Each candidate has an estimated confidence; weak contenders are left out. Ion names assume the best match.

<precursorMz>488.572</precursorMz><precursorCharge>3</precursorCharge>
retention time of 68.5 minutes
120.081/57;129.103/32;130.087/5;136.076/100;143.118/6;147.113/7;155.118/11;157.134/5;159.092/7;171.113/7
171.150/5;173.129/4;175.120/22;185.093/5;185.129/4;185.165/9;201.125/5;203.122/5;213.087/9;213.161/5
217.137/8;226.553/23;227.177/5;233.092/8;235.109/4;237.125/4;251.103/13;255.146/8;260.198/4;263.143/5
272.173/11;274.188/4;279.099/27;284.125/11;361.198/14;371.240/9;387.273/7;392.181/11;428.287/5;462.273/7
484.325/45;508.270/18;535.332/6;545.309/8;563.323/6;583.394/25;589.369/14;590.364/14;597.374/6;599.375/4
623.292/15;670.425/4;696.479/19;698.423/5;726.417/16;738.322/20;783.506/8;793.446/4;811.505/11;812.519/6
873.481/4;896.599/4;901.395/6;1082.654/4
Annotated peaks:
- imm(Y), 136.076
- imm(F), 120.081
- y1, 175.120
- y5, 738.322
- y3, 508.270
- y4, 623.292
- y2, 361.198
- b5-H2O, 545.309
- imm(W), 159.092
- b4, 462.273
- b5, 563.323
- y6, 901.395
Interpretation: KYGITYDDFWR 0.99
Modified residues: none
Formula: C70H94N16O19
Calculated monoisotopic mass: 1462.6881 Da
Protein: Periplasmic component of amino acid ABC-type transporter/signal transduction system (Ferpe_1931, H9UEN7)
Position in protein: 478-488
Order taken from the database: K1-I4
Looks chimeric with: YDLVLVPR, 2+, precursor 487.79. Ions: y2 272.173, b2 279.099, y3 371.240, b3 392.181, y4 484.325, y5 583.394, y6 696.479, y7 811.505

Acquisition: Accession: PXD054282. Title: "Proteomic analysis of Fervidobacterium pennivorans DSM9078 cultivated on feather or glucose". Derived from Fervidobacterium pennivorans DSM 9078. Sample conditions: strain: DSM 9078; genome: CP003260. The proteins had been digested by trypsin. The instrument used was Orbitrap Exploris 480.